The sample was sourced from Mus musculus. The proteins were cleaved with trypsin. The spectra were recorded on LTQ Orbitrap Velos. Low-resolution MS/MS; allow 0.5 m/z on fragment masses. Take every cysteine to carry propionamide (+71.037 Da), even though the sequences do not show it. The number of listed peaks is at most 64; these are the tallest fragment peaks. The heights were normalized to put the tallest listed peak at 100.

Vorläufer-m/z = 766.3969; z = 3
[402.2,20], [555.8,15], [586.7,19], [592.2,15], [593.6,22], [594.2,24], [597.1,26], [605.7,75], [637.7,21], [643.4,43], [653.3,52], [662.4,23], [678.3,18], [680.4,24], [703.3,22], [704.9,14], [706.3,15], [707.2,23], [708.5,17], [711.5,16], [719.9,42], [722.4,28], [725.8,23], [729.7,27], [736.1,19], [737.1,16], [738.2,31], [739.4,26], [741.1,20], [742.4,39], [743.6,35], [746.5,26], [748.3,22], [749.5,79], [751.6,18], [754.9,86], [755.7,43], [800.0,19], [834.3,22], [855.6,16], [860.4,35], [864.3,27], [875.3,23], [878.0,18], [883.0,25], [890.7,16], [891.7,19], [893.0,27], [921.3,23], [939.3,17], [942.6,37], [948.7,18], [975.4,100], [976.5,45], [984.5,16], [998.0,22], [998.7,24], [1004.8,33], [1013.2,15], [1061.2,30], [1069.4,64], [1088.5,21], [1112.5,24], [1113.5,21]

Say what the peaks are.
m/z 402.2: y3
m/z 643.4: y5
m/z 742.4: y6
m/z 855.6: y7
m/z 942.6: y8
m/z 586.7: y10 2+
m/z 864.3: y14 2+
m/z 678.3: b11 2+
m/z 948.7: b16 2+
m/z 998.0: b17 2+

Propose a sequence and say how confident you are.
ADREVFFM[+15.9949]NTQSIVQLVQR
Posterior probability: 0.99

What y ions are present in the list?
y3, y5, y6, y7, y8, y10 and y14.

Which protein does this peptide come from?
Acetyl-CoA carboxylase 2 (Acacb, E9Q4Z2), residues 1089 to 1107.

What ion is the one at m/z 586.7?
At m/z 586.7 the ion is y10 2+, which denotes the last 10 residues (TQSIVQLVQR), charge 2+.